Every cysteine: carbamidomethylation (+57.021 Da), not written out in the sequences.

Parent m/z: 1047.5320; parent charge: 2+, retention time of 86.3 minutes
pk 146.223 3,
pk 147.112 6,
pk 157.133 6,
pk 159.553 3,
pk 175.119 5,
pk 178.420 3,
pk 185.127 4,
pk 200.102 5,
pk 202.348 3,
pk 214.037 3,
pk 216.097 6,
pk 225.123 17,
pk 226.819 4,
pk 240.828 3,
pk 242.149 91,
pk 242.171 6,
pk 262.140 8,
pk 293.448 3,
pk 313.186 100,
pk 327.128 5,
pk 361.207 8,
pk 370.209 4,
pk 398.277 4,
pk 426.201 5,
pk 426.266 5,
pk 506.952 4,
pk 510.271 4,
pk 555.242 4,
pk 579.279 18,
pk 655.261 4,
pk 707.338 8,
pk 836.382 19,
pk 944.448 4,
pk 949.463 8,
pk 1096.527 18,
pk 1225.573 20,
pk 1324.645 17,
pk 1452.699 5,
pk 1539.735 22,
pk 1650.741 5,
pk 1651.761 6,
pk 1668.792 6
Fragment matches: 147.11: y1; 157.13: int AL-CO; 185.13: int AL; 200.10: int QA; 216.10: int QS; 225.12: b2-NH3; 242.15: b2; 262.14: y2; 313.19: b3; 361.21: y3; 398.28: a4; 426.27: b4; 579.28: y5; 707.34: y6; 836.38: y7; 949.46: y8; 1096.53: y9; 1225.57: y10; 1324.65: y11; 1452.70: y12; 1539.74: y13
Shortlist:
* LQALQSQVEFLEQSMVDK isolated at M+1 (prob. 90%)
Mods: none | Theoretical neutral mass: 2092.0511 Da | Intensity explained: 82% | Cleavages seen: 15 of 17 | Protein: Unconventional myosin-XVIIIa (MYO18A, Q92614) | Protein's organism: Homo sapiens | Observed mass: 2093.049 Da (M+1 peak) | Residues whose order the peaks leave open: L1-Q2, S14-M15

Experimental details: Source organism: Homo sapiens. Conditions of this sample: clinical group: rheumatoid arthritis; material: CD56+ NK cells; treatment: tocilizumab; time: 4 months; method: LC-MS/MS Q Exactive. The digestion used trypsin. Fragmentation = HCD.